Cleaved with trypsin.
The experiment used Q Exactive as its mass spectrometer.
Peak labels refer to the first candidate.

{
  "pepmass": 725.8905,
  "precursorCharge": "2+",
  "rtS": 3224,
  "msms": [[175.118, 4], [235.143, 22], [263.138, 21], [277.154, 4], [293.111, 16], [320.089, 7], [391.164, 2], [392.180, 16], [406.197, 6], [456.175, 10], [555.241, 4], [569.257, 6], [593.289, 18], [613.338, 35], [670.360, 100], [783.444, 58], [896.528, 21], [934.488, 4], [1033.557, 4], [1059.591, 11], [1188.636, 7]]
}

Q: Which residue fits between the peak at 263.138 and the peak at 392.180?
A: They sit 129.042 apart, and that matches glutamate (E) (residue mass 129.043).

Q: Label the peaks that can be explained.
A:
- 670.360: y7
- 783.444: y8
- 613.338: y6
- 235.143: a2
- 896.528: y9
- 263.138: b2
- 392.180: b3
- 293.111: internal YE
- 1059.591: y10
- 456.175: internal YEY
- 1188.636: y11
- 406.197: internal EYL
- 569.257: internal YEYL
- 175.118: y1
- 555.241: b4
- 277.154: internal YL

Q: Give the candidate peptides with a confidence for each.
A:
1. VYEYLLGPANVGR 0.99

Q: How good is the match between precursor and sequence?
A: The deviation from the calculated m/z of 725.8881 is +3.3 ppm.

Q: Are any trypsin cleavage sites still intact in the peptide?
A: No missed sites.

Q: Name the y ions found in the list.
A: y1, y6, y7, y8, y9, y10 and y11.